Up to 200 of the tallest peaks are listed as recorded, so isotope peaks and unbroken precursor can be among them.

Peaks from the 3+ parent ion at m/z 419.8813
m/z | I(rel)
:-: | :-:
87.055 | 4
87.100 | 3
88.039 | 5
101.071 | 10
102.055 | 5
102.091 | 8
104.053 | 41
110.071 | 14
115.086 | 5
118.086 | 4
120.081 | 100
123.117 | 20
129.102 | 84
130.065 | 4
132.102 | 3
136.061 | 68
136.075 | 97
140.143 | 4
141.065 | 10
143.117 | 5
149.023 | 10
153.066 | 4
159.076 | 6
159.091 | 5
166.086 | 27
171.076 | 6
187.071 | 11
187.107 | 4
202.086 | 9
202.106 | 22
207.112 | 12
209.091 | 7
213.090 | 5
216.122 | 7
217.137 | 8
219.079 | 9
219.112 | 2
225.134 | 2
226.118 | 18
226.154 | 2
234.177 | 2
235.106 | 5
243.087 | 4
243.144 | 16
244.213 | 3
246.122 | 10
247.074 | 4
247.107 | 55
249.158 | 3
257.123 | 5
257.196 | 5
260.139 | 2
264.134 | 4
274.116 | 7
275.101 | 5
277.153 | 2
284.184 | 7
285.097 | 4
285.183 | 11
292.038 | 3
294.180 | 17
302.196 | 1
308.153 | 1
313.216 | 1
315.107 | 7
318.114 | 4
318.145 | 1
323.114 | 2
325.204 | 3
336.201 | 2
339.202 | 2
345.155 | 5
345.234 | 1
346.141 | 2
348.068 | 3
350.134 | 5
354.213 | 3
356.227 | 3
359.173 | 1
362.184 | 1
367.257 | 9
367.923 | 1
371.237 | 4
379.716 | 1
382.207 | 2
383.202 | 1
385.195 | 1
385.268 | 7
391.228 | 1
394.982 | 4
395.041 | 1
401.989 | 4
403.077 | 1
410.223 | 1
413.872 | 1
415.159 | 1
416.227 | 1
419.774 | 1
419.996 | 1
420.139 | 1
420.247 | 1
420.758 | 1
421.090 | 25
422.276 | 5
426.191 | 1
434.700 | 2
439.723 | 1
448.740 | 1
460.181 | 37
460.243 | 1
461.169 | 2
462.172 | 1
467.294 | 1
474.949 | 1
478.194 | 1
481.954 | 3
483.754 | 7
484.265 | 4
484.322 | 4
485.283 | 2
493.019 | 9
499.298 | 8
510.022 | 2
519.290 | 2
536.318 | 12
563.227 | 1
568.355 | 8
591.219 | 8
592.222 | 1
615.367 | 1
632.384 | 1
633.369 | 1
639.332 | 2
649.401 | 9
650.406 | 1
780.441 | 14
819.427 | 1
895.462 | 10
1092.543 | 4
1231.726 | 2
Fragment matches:
87.055  imm. N
88.039  imm. D
101.071  a1
104.053  imm. M
120.081  imm. F
136.075  imm. Y
159.076  internal AD-CO
166.086  y1
187.071  internal AD
207.112  internal YA-CO
219.079  internal DM-CO
235.106  internal YA
243.144  internal NK
247.074  internal DM
257.196  internal KK
264.134  a2
274.116  b2-H2O
275.101  b2-NH3
277.153  y2-NH3
294.180  y2
325.204  y5²⁺
345.155  b3-H2O
346.141  b3-NH3
350.134  internal YAD
356.227  internal LNK
359.173  internal MLN
371.237  internal NKK
382.207  y6-NH3²⁺
413.872  p-H2O³⁺
422.276  y3
439.723  y7-NH3²⁺
460.181  b4-H2O
461.169  b4-NH3
462.172  b4-NH3 13C
478.194  b4
483.754  y8²⁺
484.322  internal LNKK
519.290  y4-NH3
536.318  y4
591.219  b5-H2O
592.222  b5-H2O 13C
649.401  y5
650.406  y5 13C
780.441  y6
895.462  y7
1092.543  b9
Candidate: QYADMLNKKF - 0.99
Modifications: none | Elemental formula: C57H88N14O16S | Error: -0.2 ppm | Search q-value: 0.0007 | From protein: Dedicator of cytokinesis protein 1 (DOCK1, Q14185) | Organism: Homo sapiens | Measured neutral mass: 1256.622 Da | Residues the ladder does not order: Q1-Y2

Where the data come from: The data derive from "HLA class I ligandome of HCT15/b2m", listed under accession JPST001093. Origin (species): Homo sapiens. Enzyme: none (no digestion step). Run on Q Exactive.